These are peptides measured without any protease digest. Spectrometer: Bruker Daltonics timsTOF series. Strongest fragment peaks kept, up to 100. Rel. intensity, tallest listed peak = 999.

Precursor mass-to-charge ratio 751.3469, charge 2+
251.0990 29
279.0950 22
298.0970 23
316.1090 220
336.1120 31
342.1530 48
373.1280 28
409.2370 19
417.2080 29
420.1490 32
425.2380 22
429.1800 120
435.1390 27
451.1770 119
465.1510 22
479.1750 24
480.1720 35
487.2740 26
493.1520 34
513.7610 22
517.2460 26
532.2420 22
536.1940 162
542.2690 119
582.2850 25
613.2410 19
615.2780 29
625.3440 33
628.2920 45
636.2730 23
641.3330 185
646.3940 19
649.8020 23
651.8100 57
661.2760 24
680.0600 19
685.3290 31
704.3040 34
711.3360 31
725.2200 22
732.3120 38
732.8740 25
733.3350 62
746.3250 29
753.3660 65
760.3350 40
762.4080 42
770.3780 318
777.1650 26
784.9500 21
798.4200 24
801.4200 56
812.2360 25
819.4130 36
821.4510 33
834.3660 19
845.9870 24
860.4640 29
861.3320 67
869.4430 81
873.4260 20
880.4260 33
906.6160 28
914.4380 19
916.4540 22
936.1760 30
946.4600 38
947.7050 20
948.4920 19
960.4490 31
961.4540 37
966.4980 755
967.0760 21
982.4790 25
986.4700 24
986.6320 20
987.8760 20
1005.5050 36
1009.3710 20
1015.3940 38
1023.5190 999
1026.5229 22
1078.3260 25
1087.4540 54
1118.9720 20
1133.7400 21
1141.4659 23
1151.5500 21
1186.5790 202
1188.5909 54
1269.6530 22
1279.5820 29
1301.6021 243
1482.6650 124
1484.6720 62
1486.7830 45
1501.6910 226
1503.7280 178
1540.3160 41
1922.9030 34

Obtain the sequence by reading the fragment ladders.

Given a precursor m/z of 751.3469 and a charge of 2+, the neutral mass equals 1500.679 Da.

y ladder from the C-terminus, baseline water + proton = 19.018:
y2 342.1530: +323.1352 = a gap, perhaps H + W
y3 429.1800: +87.0270 = S
y4 542.2690: +113.0890 = L/I
y5 641.3330: +99.0640 = V
y6 770.3780: +129.0450 = E
y7 869.4430: +99.0650 = V
y8 966.4980: +97.0550 = P
y9 1023.5190: +57.0210 = G
y10 1186.5790: +163.0600 = Y
y11 1301.6021: +115.0231 = D
Beyond the last y ion, up to the whole peptide (MH+): 200.08 = a gap, perhaps A + E

The b ladder begins at 1.007 (a proton) and is read from the N-terminus:
b 316.1090: +315.1017 = a stretch of undetermined residues
b 479.1750: +163.0660 = Y
b 536.1940: +57.0190 = G
b 732.3120: +196.1180 = a gap, perhaps P + V

Putting the steps together: <gap 200.08>DYGPVEVLS<gap 323.1352>. This is not a full sequence. Mass does not tell L from I, so L stands for either.

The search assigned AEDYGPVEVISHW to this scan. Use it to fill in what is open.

- AE: calculated 200.080, observed 200.08
- HW: calculated 323.138, observed 323.1352
Its calculated mass is 1500.689 Da, and the precursor gives 1500.679.

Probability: 99%
Explained peaks: 1023.5190 (y9); 966.4980 (y8); 770.3780 (y6); 1301.6021 (y11); 1501.6910 (precursor); 316.1090 (b3); 1186.5790 (y10); 641.3330 (y5); 536.1940 (b5); 429.1800 (y3); 451.1770 (a4); 542.2690 (y4); 869.4430 (y7); 342.1530 (y2); 732.3120 (b7); 1005.5050 (y9-18); 625.3440 (internal-PVEVIS); 336.1120 (internal-DYG); 417.2080 (internal-YGPV); 251.0990 (internal-DY-28); 1279.5820 (b12-18); 479.1750 (b4); 298.0970 (b3-18); 465.1510 (internal-EDYG); 279.0950 (internal-DY); 425.2380 (internal-PVEV); 948.4920 (y8-18)